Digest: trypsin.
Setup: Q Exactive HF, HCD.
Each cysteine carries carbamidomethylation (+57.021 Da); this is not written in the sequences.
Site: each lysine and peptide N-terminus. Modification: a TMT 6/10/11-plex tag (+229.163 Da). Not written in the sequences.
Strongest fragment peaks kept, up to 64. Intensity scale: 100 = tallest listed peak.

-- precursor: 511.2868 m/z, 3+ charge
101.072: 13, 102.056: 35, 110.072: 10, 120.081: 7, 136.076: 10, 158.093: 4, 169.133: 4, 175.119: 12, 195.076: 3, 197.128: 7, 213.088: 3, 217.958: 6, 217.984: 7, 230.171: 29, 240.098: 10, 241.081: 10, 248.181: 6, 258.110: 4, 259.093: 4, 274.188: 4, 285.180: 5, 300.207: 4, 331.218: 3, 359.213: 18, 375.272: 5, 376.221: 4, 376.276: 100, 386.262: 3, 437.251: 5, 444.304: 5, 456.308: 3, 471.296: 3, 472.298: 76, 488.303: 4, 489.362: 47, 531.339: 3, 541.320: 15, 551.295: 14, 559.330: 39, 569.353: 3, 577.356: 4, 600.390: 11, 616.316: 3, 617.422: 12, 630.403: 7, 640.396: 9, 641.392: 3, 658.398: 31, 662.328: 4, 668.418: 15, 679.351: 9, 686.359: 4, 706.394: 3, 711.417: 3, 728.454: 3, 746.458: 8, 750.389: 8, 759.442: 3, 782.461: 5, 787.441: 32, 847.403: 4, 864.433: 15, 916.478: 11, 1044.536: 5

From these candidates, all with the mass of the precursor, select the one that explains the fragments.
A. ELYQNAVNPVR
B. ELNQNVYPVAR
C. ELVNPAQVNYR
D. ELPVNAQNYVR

ELPVNAQNYVR, listed as D. b and y ions matched in the spectrum: 4 for A, 3 for B, 7 for C and 12 for D.

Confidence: confident
Assignments: {"imm Q": 101.07, "imm E": 102.06, "imm Y": 136.08, "y1-NH3": 158.09, "y1": 175.12, "intact tag": 230.17, "y2": 274.19, "a1": 331.22, "b1": 359.21, "y3": 437.25, "a2": 444.30, "b2": 472.30, "y4": 551.30, "b3": 569.35, "y5-NH3": 662.33, "b4": 668.42, "y5": 679.35, "y6": 750.39, "b5": 782.46, "y7-NH3": 847.40, "y7": 864.43}